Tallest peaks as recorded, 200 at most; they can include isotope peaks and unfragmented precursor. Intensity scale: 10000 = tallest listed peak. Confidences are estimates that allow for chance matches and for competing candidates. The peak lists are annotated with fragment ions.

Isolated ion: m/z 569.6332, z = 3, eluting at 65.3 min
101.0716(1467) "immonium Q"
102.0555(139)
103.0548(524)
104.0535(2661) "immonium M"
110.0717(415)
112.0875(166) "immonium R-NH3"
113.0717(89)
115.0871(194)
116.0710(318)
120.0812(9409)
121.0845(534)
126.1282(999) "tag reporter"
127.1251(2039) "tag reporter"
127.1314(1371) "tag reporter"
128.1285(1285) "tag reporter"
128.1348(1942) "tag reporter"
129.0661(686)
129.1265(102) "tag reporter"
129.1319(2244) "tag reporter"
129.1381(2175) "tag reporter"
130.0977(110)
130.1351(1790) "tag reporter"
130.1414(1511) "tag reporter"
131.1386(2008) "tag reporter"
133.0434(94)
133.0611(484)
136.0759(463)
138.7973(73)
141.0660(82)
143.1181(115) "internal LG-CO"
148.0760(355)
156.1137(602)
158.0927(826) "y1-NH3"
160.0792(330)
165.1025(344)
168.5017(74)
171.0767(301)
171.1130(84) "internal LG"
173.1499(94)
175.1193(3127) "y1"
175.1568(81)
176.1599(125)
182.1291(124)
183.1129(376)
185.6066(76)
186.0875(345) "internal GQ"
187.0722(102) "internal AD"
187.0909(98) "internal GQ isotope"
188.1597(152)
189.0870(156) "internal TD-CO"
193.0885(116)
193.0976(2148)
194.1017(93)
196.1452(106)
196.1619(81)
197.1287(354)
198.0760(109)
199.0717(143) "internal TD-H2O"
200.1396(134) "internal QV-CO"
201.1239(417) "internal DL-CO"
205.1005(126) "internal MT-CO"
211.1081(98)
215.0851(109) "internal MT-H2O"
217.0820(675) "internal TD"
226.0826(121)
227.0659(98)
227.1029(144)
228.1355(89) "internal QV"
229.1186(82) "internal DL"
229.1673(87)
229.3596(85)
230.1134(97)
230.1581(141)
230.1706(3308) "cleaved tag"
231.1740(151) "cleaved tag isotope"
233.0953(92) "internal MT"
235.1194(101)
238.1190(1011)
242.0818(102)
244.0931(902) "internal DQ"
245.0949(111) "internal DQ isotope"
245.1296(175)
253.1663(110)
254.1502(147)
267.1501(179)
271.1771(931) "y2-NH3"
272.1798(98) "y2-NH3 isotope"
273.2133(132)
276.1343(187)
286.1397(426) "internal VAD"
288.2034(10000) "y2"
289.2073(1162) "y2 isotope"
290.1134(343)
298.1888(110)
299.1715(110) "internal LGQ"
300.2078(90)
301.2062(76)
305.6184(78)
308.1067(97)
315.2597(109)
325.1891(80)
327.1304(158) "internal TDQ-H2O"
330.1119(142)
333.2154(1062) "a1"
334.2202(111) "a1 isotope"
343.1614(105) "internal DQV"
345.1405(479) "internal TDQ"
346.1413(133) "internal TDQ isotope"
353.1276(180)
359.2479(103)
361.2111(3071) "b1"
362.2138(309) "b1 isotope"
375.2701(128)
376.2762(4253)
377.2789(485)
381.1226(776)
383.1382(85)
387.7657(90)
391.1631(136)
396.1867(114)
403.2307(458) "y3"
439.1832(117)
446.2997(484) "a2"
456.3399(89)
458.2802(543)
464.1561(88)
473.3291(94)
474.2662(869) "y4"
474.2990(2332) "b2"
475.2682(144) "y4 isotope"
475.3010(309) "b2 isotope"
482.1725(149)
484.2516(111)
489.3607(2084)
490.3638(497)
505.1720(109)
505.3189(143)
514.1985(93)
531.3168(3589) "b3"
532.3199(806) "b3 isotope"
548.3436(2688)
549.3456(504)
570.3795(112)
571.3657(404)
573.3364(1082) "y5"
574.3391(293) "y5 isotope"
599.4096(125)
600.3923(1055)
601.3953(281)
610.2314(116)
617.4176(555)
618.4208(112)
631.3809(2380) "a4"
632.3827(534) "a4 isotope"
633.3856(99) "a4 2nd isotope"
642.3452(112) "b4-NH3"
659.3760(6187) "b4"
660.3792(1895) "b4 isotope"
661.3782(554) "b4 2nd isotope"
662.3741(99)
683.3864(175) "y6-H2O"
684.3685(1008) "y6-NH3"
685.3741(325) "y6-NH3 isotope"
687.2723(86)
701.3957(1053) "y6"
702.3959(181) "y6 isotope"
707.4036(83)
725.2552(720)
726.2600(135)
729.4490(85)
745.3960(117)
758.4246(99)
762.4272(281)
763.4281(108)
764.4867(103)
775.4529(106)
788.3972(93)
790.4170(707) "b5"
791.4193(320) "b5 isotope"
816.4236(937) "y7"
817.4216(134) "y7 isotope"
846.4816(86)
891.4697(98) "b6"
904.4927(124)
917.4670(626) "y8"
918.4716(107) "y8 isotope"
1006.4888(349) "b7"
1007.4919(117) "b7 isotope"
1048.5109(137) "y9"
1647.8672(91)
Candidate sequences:
1. [TMT6plex]-MLGQMTDQVADLR | very strong
Elemental formula: C68[13C]4H124N19[15N]O23S2; Explained intensity: 65%; Bonds covered: 12 of 12; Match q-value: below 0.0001; Protein: Vinculin (Vcl, Q64727); Protein's organism: Mus musculus; Order not fixed by the main ion series: none

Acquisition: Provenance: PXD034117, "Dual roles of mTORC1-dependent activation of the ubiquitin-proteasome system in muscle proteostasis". The sample was sourced from Mus musculus. Experimental condition: material: skeletal muscle. Proteolysis: trypsin. Data acquired on Q Exactive HF.